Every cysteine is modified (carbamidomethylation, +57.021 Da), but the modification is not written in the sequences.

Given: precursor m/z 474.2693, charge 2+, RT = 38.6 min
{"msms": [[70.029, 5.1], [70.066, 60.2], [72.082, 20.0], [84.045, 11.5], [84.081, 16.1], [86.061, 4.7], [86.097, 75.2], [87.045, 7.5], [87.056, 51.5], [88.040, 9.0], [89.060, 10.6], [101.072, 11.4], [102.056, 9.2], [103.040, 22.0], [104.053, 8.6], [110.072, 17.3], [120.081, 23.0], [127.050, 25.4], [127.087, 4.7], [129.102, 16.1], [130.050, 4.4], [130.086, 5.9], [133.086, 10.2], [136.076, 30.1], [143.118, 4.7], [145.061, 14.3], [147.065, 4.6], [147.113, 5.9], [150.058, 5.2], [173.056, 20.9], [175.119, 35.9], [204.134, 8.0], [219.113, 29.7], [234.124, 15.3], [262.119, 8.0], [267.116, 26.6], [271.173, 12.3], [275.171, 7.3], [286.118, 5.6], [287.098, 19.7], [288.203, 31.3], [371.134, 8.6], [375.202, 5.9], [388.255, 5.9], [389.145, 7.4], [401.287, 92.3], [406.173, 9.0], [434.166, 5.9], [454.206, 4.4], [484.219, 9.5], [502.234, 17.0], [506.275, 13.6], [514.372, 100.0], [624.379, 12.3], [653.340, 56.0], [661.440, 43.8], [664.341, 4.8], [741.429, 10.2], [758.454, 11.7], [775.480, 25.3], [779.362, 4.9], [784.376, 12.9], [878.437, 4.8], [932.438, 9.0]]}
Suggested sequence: GDNFLLIR 99%
Mods: none
Precursor mass error: +0.5 ppm
Explained intensity: 51%
Backbone bonds with an ion: 6 of 7
Precursor neutral mass: 946.524 Da
Order not fixed by the main ion series: G1-D2
What each peak is:
* 86.097 = L/I immonium
* 87.056 = N immonium
* 88.040 = D immonium
* 120.081 = F immonium
* 145.061 = a2+
* 173.056 = b2+
* 175.119 = y1+
* 234.124 = int(NF-CO)
* 262.119 = int(NF)
* 271.173 = y2-NH3+
* 287.098 = b3+
* 288.203 = y2+
* 375.202 = int(NFL)
* 401.287 = y3+
* 406.173 = a4+
* 434.166 = b4+
* 514.372 = y4+
* 661.440 = y5+
* 758.454 = y6-NH3+
* 775.480 = y6+

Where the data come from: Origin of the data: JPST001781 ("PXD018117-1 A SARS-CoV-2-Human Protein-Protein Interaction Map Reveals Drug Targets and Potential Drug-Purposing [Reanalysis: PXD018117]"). Tagged SARS-CoV-2 proteins expressed in human cells, affinity purified with interacting host proteins, digested and analysed by LC-MS/MS on a Q Exactive Plus; results processed with MaxQuant. Proteins were subjected to digestion with trypsin. Data were collected on Q Exactive Plus.